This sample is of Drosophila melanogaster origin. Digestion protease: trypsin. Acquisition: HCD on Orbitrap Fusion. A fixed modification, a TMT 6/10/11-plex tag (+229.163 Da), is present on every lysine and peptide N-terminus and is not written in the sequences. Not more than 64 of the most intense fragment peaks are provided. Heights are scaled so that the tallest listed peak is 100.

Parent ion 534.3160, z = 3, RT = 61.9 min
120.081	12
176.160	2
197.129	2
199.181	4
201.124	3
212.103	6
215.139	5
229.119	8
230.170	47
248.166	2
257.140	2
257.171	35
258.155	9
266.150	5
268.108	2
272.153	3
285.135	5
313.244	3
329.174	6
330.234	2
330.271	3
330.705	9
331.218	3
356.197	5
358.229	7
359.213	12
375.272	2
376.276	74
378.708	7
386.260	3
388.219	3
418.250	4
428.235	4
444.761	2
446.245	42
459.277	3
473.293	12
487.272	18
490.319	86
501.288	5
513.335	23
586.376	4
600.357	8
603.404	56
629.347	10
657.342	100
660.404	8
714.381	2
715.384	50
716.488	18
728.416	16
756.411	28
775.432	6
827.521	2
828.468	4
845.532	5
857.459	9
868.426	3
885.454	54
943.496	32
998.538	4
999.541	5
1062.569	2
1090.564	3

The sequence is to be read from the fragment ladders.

From precursor m/z 534.3160 and charge 3+, the neutral mass comes to 1599.926 Da.

y ladder, read from the C-terminal end, beginning with water plus a proton (19.018):
y1 376.276: +357.258 = K(+229.16)
y2 490.319: +114.043 = N
y3 603.404: +113.085 = L/I
y4 716.488: +113.084 = L/I
y5 845.532: +129.044 = E
From: last y ion; to: whole peptide (MH+); difference: 755.40 = residues not identified by this step

The b ladder begins at 1.007 (a proton) and is read from the N-terminus:
b1 359.213: +358.206 = E with the terminal +229.16
b2 446.245: +87.032 = S
b4 657.342: +211.097 = a gap that fits N + P (order open)
b5 756.411: +99.069 = V
b6 885.454: +129.043 = E
b7 998.538: +113.084 = L/I
MH+ less water exceeds the last b ion by 584.38, corresponding to residues not identified by this step

Result: ES[211.097]VELLNK, incomplete where a mass is shown. Mass does not tell L from I, so L stands for either.

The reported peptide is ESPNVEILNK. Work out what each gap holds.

PN weighs 211.096, for the gap of 211.097.
Total: 1599.924 Da calculated, 1599.926 Da from the precursor.

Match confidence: high, 99%
Peak assignments:
ion	m/z
b(4)	657.342
y(2)	490.319
y(1)	376.276
y(3)	603.404
b(6)	885.454
tag ion	230.170
b(2)	446.245
b(5)	756.411
y(4)	716.488
a(5)	728.416
y(2)-NH3	473.293
b(1)	359.213
a(4)	629.347
a(6)	857.459
internal-VE	229.119
internal-PN	212.103
y(5)	845.532
b(7) 13C	999.541
b(7)	998.538
b(2)-H2O	428.235
y(3)-NH3	586.376
a(2)	418.250
internal-VE-CO	201.124
a(1)	331.218
b(6)-NH3	868.426
y(5)-H2O	827.521
Likely co-fragmented peptide: QELDIDFHK/3 at m/z 534.97, with b(2) 487.272, y(2) 513.335, b(3) 600.357, y(3) 660.404, b(4) 715.384, y(4) 775.432, b(5) 828.468, b(6) 943.496, b(7) 1090.564